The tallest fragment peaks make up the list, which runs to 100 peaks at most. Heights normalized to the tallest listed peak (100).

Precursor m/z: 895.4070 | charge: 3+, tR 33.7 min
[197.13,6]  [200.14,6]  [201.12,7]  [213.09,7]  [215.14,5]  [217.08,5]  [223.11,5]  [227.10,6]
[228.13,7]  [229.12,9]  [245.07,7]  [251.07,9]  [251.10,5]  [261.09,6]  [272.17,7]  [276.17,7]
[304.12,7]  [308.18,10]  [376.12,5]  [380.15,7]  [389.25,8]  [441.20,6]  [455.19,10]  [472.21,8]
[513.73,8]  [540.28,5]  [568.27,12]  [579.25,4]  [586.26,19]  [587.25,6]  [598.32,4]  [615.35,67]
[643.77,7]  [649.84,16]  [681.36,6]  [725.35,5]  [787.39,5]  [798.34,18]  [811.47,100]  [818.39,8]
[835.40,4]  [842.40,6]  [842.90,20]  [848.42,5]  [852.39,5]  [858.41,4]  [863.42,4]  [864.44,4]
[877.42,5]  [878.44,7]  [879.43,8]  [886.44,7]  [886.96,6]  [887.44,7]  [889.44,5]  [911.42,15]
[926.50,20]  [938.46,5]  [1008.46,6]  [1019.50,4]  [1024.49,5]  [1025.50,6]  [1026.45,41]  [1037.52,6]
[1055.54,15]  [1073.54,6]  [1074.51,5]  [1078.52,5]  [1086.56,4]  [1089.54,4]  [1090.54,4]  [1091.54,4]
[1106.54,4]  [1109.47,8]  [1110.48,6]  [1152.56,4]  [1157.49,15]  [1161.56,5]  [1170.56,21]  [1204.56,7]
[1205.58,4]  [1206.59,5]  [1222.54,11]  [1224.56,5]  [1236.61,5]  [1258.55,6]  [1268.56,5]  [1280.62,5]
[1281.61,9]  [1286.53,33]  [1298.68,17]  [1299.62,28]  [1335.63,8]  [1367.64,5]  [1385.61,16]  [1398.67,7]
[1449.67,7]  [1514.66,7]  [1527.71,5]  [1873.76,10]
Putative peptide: ERADNPDLDMEVEDEDPVPEITR
Confidence: 98%
Share of listed intensity explained: 62%
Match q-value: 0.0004
Neutral mass: 2683.199 Da
Annotation:
* 197.13 = internal-PV
* 201.12 = internal-DL-CO
* 213.09 = internal-PD
* 215.14 = internal-IT
* 217.08 = internal-ED-CO
* 227.10 = internal-PE
* 229.12 = internal-DL
* 245.07 = internal-ED
* 261.09 = internal-ME
* 276.17 = y2+
* 308.18 = y5++
* 376.12 = internal-DME
* 389.25 = y3+
* 441.20 = internal-PDLD
* 455.19 = b4-NH3+
* 472.21 = b4+
* 513.73 = b9++
* 579.25 = b10++
* 586.26 = b5+
* 598.32 = y5-NH3+
* 615.35 = y5+
* 643.77 = b11++
* 798.34 = b7+
* 811.47 = y7+
* 852.39 = y22+++
* 911.42 = b8+
* 926.50 = y8+
* 1008.46 = b9-H2O+
* 1026.45 = b9+
* 1037.52 = y9-H2O+
* 1055.54 = y9+
* 1152.56 = y10-H2O+
* 1157.49 = b10+
* 1170.56 = y10+
* 1281.61 = y11-H2O+
* 1286.53 = b11+
* 1299.62 = y11+
* 1385.61 = b12+
* 1398.67 = y12+
* 1514.66 = b13+
* 1527.71 = y13+
* 1873.76 = b16+

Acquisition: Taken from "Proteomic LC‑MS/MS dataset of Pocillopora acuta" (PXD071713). The material is from Pocillopora acuta. Sample conditions: material: whole larvae (pool of 10); time: planula larva. Digestion enzyme: trypsin. Fragmentation was carried out by HCD, with Q Exactive HF as the instrument.